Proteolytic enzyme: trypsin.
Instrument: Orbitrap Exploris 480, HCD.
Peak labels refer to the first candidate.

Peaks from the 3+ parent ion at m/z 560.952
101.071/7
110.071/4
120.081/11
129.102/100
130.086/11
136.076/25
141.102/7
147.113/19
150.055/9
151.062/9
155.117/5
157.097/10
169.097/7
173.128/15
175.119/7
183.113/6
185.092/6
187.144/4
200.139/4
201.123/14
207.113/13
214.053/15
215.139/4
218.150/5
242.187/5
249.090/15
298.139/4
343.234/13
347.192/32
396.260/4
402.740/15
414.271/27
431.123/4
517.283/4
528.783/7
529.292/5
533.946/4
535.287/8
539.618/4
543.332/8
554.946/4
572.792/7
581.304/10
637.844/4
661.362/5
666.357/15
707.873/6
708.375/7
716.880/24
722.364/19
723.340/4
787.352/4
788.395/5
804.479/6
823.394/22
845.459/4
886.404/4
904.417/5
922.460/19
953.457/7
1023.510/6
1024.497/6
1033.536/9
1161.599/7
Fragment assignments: 147.11 y1, 218.15 y2, 535.29 y5, 804.48 y7, 402.74 y7++, 1033.54 y9, 1161.60 y10, 581.30 y10++, 637.84 y11++, 666.36 y12++, 716.88 y13++, 249.09 b2, 129.10 y1-H2O, 130.09 y1-NH3, 200.14 y2-H2O, 201.12 y2-NH3, 572.79 y10-NH3++, 707.87 y13-H2O++, 185.09 b2-CH4SO, 723.34 b13-H2O++, 539.62 parent-CH4SO+++, 554.95 parent-H2O+++, 101.07 Imm-Q, 136.08 Imm-Y, 708.38 y13-H2O++ M+1
Candidate: TM(+15.99)TGIQNDLRPGYAK [confident, 99%]
Modifications: oxidation on M2
Formula: C71H117N21O24S
Calculated mass: 1679.8301 Da
Intensity explained: 49%
Bonds covered: 9 of 14
Measured neutral mass: 1679.834 Da
Residues whose order the peaks leave open: T1-M2, N7-D8, L9-R10, P11-Y13
Looks chimeric with: VTVTFNNAEK/2 at m/z 561.79, with 347.19 y3, 823.39 y7, 922.46 y8, 1023.51 y9